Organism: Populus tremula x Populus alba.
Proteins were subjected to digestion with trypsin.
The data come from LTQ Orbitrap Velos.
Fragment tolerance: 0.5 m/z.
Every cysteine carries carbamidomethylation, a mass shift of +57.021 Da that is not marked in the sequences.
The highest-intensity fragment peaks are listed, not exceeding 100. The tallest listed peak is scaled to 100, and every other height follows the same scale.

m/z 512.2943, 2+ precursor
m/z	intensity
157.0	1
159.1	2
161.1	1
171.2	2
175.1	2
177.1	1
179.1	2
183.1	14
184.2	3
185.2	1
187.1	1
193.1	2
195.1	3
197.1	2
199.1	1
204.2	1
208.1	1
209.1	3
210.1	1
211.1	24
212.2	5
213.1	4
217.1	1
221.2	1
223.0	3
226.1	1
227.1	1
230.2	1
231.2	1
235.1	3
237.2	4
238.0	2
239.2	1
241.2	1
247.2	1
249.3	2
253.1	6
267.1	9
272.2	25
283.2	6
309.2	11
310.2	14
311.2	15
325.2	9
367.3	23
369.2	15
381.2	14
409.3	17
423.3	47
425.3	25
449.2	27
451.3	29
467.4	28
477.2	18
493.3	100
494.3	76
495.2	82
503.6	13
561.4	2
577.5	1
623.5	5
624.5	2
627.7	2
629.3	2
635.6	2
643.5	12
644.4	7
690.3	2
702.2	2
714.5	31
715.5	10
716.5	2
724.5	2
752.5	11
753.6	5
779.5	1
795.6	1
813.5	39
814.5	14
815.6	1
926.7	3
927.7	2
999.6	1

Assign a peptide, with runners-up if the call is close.
PLVAELEPR
P(correct): 0.98
Other contenders: n/a

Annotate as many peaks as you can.
| m/z | ion |
|---|---|
| 175.1 | y1 |
| 272.2 | y2 |
| 643.5 | y5 |
| 714.5 | y6 |
| 813.5 | y7 |
| 926.7 | y8 |
| 211.1 | b2 |
| 310.2 | b3 |
| 381.2 | b4 |
| 623.5 | b6 |
| 752.5 | b7 |
| 183.1 | a2 |
| 503.6 | parent-H2O^2+ |
| 624.5 | b6 13C |
| 644.4 | y5 13C |
| 715.5 | y6 13C |
| 753.6 | b7 13C |
| 814.5 | y7 13C |
| 927.7 | y8 13C |

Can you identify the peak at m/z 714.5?
The signal at m/z 714.5 corresponds to y6, namely the last 6 residues (AELEPR), charge 1+.

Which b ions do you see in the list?
b2, b3, b4, b6 and b7.